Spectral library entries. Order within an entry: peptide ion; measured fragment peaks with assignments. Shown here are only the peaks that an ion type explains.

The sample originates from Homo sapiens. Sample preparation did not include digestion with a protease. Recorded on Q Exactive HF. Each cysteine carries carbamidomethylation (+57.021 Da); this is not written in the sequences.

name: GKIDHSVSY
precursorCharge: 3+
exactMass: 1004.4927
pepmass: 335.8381
mz: [72.082, 84.081, 86.097, 136.076, 182.082, 186.124, 360.195, 369.200, 412.716, 551.292, 620.320, 621.298, 638.323]
int: [236, 155, 168, 1000, 227, 75, 32, 60, 56, 109, 104, 41, 332]
assignment: ["imm. V", "imm. K-NH3", "imm. L/I", "imm. Y", "y1", "b2", "b7-H2O 2+", "b7 2+", "b8 2+", "b5", "b6-H2O", "b6-NH3", "b6"]
P(correct): 98%

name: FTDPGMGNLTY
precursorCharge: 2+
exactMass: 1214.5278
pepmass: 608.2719
mz: [86.097, 120.081, 136.076, 182.081, 215.139, 221.128, 231.113, 249.124, 265.119, 283.129, 286.122, 364.151, 386.202, 457.187, 570.270, 649.267, 706.287, 820.328, 834.380, 852.391, 916.392, 933.415]
int: [666, 853, 728, 1000, 105, 124, 146, 159, 71, 408, 65, 94, 65, 120, 233, 280, 93, 485, 83, 93, 89, 346]
assignment: ["imm. L/I", "imm. F", "imm. Y", "y1", "int. LT", "a2", "b2-H2O", "b2", "y2-H2O", "y2", "int. PGM", "b3", "int. GNLT", "int. PGMGN", "int. PGMGNL", "b6", "b7", "b8", "y8-H2O", "y8", "b9-NH3", "b9"]
P(correct): 99%

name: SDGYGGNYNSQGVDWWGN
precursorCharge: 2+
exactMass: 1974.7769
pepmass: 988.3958
mz: [136.076, 159.092, 173.056, 190.083, 203.067, 244.109, 260.088, 274.119, 302.114, 345.172, 359.136, 373.166, 376.162, 392.157, 458.204, 488.194, 519.183, 545.215, 562.241, 634.212, 651.236, 677.269, 796.290, 797.277, 814.301, 833.361, 911.314, 928.344, 1143.430, 1183.423, 1281.509, 1282.496, 1299.516, 1300.529, 1397.529, 1414.547, 1583.601, 1600.631]
int: [156, 1000, 92, 77, 23, 114, 67, 77, 156, 60, 240, 85, 392, 20, 19, 72, 25, 98, 65, 29, 37, 34, 36, 47, 80, 14, 28, 62, 43, 24, 19, 70, 14, 16, 53, 145, 22, 22]
assignment: ["imm. Y", "imm. W", "y2-NH3", "y2", "b2", "int. WG", "b3", "int. DW-CO", "int. DW", "int. WW-CO", "y3-NH3", "int. WW", "y3", "int. NYN", "int. GVDW", "int. DWW", "b6-H2O", "y4-NH3", "y4", "b7-NH3", "b7", "y5", "b8-H2O", "b8-NH3", "b8", "y7", "b9-NH3", "b9", "b11", "b12-NH3", "b13-H2O", "b13-NH3", "b13", "b13 13C", "b14-NH3", "b14", "b15-NH3", "b15"]
P(correct): 99%

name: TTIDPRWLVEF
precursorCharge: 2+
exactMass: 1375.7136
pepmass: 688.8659
mz: [102.055, 120.082, 166.087, 175.108, 185.093, 201.124, 203.103, 229.119, 277.119, 295.129, 298.177, 431.214, 553.326, 652.394, 781.438, 870.447, 946.517, 983.532, 1054.606, 1061.542, 1082.601, 1174.623, 1211.643]
int: [21, 97, 146, 154, 53, 32, 166, 72, 335, 16, 44, 12, 81, 247, 267, 16, 1000, 100, 14, 15, 240, 33, 48]
assignment: ["imm. E", "imm. F", "y1", "a2", "b2-H2O", "int. ID-CO", "b2", "int. ID", "y2-H2O", "y2", "b3-H2O", "b4", "int. PRWL", "int. PRWLV", "int. PRWLVE", "b7", "y7", "b8", "a9", "y8", "b9", "y9", "b10"]
P(correct): 99%